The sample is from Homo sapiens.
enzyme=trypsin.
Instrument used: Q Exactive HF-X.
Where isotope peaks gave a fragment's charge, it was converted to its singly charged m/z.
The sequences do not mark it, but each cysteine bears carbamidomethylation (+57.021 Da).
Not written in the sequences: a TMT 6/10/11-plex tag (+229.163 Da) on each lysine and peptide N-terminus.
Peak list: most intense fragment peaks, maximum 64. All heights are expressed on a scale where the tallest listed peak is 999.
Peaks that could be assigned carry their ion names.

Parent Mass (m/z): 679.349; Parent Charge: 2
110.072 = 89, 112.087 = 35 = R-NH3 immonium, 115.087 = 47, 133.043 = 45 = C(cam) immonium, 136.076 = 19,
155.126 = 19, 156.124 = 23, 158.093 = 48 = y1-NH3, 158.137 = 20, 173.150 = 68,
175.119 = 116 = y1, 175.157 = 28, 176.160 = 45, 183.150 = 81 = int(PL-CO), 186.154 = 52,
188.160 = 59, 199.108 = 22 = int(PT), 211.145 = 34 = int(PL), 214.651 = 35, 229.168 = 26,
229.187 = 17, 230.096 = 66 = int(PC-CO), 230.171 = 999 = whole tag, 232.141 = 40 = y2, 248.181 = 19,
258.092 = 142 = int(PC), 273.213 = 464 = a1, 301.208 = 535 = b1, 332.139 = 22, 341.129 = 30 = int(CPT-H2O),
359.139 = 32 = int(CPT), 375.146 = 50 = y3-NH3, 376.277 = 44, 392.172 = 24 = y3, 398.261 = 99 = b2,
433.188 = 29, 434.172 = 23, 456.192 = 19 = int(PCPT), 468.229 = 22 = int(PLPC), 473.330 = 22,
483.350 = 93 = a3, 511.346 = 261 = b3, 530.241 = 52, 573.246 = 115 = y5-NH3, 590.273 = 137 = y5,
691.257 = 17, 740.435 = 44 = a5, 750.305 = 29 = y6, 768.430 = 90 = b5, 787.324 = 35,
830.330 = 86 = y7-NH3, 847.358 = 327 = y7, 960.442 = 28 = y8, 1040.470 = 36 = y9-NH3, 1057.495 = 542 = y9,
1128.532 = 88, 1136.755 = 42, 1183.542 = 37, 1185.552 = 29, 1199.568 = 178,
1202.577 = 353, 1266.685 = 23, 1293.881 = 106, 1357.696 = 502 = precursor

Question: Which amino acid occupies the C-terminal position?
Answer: R, arginine.

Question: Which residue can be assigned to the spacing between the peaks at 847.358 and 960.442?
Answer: Here the gap is 113.084, a match for leucine or isoleucine (L/I) with its residue mass of 113.084.

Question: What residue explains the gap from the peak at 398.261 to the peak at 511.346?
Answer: The difference is 113.085, which corresponds to leucine or isoleucine (L/I), residue mass 113.084.

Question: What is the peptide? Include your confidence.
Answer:
* APLPCPTCGR, 0.99

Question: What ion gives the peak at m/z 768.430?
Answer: m/z 768.430 is b5: the first 5 residues (APLPC), charge 1+.

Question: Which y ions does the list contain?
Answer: y1, y2, y3, y5, y6, y7, y8 and y9.

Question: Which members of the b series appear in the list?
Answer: b1, b2, b3 and b5.

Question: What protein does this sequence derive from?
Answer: Zinc finger protein 579 (ZNF579, Q8NAF0), residues 42 to 51.